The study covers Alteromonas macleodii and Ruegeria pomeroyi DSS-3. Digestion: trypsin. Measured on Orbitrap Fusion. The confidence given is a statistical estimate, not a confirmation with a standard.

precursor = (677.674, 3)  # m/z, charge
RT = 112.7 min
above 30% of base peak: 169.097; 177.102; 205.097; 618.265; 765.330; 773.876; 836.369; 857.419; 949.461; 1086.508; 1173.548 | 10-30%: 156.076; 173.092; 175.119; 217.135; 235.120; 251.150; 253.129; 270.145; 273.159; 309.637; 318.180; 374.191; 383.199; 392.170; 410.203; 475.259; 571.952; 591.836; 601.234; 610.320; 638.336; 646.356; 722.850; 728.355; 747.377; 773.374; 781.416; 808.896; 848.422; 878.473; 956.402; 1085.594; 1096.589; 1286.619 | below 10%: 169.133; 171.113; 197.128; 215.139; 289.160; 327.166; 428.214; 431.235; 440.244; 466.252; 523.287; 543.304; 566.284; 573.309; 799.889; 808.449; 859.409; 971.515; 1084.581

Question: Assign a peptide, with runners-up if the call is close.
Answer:
- GFLPATGTLSHLAFPEGC[+57.0215]R - confident, 99%

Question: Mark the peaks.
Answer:
int. PA: 169.097
int. AT: 173.092
y1: 175.119
a2: 177.102
int. TL-18: 197.128
b2: 205.097
int. TL: 215.139
int. HL: 251.150
int. PAT: 270.145
y5(2+): 309.637
b3: 318.180
int. PATG: 327.166
y3: 392.170
int. PATGT: 428.214
y16(3+): 571.952
y5-17: 601.234
y5: 618.265
y13(2+): 722.850
y6: 765.330
y14(2+): 773.374
y14(2+) iso1: 773.876
y15-18(2+): 799.889
y15(2+): 808.896
y7: 836.369
y16-18(2+): 848.422
y16(2+): 857.419
y8: 949.461
y9: 1086.508
y10: 1173.548
y11: 1286.619